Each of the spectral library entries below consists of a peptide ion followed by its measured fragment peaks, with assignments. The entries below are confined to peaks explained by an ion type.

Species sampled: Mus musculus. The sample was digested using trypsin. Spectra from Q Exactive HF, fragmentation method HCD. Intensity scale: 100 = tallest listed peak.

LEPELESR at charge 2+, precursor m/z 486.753
158.0925 15 y1-NH3
175.1189 57 y1
215.1389 79 a2
243.1324 28 b2
262.1512 44 y2
365.6898 85 y6++
391.1928 25 y3
504.2798 59 y4
633.3143 45 y5
730.3725 100 y6
Certainty: 99%